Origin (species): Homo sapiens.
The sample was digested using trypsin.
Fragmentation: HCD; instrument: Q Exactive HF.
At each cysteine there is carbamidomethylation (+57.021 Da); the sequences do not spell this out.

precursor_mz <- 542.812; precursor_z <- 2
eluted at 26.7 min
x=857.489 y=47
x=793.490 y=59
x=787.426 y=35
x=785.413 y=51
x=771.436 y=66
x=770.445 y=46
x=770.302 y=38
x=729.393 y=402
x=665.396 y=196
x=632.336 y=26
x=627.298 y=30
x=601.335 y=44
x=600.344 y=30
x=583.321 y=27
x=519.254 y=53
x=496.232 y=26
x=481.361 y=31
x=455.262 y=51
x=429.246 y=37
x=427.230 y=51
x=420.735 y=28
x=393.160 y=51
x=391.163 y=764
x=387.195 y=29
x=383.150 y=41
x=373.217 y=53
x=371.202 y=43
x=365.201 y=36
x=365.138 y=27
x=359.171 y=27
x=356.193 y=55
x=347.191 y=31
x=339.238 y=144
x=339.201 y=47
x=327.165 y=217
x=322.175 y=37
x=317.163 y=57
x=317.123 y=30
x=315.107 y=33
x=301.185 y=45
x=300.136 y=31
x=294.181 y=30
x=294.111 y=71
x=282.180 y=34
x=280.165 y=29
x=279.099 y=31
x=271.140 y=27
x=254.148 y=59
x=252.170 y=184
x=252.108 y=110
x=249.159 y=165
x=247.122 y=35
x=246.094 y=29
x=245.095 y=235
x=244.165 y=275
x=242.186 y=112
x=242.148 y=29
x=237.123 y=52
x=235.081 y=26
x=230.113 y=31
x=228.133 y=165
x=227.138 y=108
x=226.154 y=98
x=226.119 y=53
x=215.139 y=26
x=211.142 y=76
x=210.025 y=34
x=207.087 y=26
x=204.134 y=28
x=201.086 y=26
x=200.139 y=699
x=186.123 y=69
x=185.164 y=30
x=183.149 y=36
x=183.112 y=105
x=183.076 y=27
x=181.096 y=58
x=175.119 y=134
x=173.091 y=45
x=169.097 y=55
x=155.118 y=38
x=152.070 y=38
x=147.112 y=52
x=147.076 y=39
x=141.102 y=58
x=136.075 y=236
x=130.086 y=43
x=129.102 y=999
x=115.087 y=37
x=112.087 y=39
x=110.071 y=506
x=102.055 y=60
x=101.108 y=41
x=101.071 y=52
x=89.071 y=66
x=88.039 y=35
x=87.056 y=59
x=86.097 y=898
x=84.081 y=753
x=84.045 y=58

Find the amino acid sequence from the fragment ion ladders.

The precursor at m/z 542.812, charge 2+, has a neutral mass of 1083.609 Da.

The y ions, taken from the C-terminus, build up from water plus a proton (19.018):
y1 147.076: +128.058 = Q
y2 294.111: +147.035 = M(+15.99)
y3 391.163: +97.052 = P
y4 519.254: +128.091 = K
y5 632.336: +113.082 = L/I
y6 729.393: +97.057 = P
y7 857.489: +128.096 = K
Final y -> MH+: 227.13 = a gap consistent with A + R, or L/I + N, or Q + V

The steps fix <227.13>KPLKPM[Oxidation]Q, where a mass stands for residues that they leave open. L is written for L/I.

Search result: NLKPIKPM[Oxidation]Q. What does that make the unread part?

NL weighs 227.127, for the gap of 227.13.
Calculated mass 1083.611 Da; observed 1083.609 Da.

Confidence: secure
Matched peaks: 84.045 -> Q-NH3 immonium, 84.081 -> K-NH3 immonium, 86.097 -> L/I immonium, 87.056 -> a1, 101.071 -> Q immonium, 101.108 -> K immonium, 147.076 -> y1, 200.139 -> a2, 228.133 -> b2, 230.113 -> y2-CH4SO, 294.111 -> y2, 327.165 -> y3-CH4SO, 339.201 -> b3-NH3, 339.238 -> internal-LKP, 365.201 -> y6++, 391.163 -> y3, 420.735 -> y7-NH3++, 429.246 -> y7++, 455.262 -> y4-CH4SO, 519.254 -> y4, 583.321 -> internal-PIKPM[Oxidation], 632.336 -> y5, 665.396 -> y6-CH4SO, 729.393 -> y6, 793.490 -> y7-CH4SO, 857.489 -> y7